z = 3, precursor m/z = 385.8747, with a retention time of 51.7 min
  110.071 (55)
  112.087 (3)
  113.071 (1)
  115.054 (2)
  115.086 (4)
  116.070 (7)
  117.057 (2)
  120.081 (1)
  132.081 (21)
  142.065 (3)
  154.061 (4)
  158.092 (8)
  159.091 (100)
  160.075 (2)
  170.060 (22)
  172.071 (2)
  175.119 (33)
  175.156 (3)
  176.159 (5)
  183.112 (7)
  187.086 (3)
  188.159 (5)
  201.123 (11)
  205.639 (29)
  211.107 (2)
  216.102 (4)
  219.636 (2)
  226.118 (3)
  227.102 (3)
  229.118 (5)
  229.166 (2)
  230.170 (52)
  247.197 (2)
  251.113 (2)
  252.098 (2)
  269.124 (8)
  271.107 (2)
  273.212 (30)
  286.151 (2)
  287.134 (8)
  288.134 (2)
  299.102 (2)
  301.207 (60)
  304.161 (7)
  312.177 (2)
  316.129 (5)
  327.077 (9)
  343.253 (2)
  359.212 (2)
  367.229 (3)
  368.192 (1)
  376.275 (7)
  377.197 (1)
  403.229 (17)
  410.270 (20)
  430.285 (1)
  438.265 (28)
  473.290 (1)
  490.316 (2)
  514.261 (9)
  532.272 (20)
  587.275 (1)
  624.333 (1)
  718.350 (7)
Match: (tmt)-AHWEVER
Conf.: secure
Elemental formula: C49[13C]4H79N14[15N]O14 | Monoisotopic mass: 1154.6035 Da | Share of listed intensity explained: 73% | Bonds covered: 6 of 6 | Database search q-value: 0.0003 | Protein's organism: Homo sapiens | Stretches of unproven order: none
Fragment matches: 175.119 y1+, 304.161 y2+, 403.229 y3+, 532.272 y4+, 718.350 y5+, 301.207 b1+, 438.265 b2+, 219.636 b2++, 377.197 b4++, 158.092 y1-NH3+, 286.151 y2-H2O+, 287.134 y2-NH3+, 514.261 y4-H2O+, 368.192 b4-H2O++, 273.212 a1+, 410.270 a2+, 201.123 int. EV-CO, 211.107 int. EV-H2O, 229.118 int. EV, 288.134 int. WE-CO, 316.129 int. WE, 110.071 immonium H, 112.087 immonium R-NH3, 159.091 immonium W, 230.170 tag ion

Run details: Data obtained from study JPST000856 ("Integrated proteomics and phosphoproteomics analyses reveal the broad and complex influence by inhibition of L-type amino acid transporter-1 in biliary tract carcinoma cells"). Taxonomy: Homo sapiens. The sample: strain: KKU-213; material: biliary tract cancer cells; extract: whole proteome. enzyme=trypsin. Run on Q Exactive.